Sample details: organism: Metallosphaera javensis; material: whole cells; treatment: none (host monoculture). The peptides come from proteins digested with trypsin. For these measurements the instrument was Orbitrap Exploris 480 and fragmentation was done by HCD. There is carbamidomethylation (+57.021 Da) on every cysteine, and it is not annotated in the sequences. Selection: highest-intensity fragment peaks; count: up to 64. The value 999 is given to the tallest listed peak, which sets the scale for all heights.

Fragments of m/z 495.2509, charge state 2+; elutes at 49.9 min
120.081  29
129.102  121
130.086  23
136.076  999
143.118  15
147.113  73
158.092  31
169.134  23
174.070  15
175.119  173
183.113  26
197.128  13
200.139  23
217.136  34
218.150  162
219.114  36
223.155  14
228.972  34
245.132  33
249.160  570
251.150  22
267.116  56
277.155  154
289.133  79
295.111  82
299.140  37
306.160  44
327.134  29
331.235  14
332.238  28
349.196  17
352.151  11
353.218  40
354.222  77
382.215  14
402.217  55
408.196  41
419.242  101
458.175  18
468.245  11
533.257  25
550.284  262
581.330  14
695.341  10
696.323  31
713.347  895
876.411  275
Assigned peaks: immonium Y 136.076, y1-17 158.092, y1 175.119, int(ML-28) 217.136, int(ML) 245.132, a2 249.160, int(YM-28) 267.116, b2 277.155, y2-17 289.133, int(YM) 295.111, int(YY-28) 299.140, y2 306.160, int(YY) 327.134, y3-17 402.217, int(YML) 408.196, y3 419.242, int(YYM) 458.175, y4-17 533.257, y4 550.284, y5-17 696.323, y5 713.347, y6 876.411
Proposed peptide: LYYMLMR, 0.99
Molecular formula: C46H72N10O10S2 | Monoisotopic mass: 988.4874 Da | Bond coverage: 6 of 6 | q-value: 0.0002 | Order not shown by the fragments: none